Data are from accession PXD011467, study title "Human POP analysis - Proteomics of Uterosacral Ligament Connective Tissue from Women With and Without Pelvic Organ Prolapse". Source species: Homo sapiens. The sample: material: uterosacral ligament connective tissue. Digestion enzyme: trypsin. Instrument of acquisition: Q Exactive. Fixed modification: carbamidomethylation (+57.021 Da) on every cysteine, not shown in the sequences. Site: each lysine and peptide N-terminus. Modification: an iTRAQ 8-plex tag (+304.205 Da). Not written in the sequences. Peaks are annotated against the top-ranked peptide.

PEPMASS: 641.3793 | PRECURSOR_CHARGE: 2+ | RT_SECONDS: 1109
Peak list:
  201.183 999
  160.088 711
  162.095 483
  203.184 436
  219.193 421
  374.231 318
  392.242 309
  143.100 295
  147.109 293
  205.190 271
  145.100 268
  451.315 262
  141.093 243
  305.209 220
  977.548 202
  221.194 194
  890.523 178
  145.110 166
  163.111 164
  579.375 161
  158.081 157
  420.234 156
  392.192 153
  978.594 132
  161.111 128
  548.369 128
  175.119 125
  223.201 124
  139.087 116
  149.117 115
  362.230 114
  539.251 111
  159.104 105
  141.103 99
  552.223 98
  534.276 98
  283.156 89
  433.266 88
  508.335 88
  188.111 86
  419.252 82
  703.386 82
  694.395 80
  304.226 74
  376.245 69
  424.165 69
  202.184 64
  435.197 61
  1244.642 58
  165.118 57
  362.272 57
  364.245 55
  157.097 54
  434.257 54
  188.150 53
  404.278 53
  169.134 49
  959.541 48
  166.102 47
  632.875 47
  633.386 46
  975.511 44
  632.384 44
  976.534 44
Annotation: 451.32 is y1, 508.34 is y2, 579.38 is y3, 694.40 is y4, 890.52 is y6, 392.24 is b1, 703.39 is b4, 364.25 is a1, 305.21 is whole tag
Leading candidate: SPVDAGK, 0.90
Formula: C42[13C]14H96N14[15N]2O17
Calculated monoisotopic mass: 1280.7550 Da
Precursor mass error: -8.5 ppm
Share of listed intensity explained: 14%
Cleavages seen: 5 of 6
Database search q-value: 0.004
Source protein: Carboxymethylenebutenolidase homolog (CMBL, Q96DG6)
Residues: 37-43
Species: Homo sapiens
Neutral mass: 1280.744 Da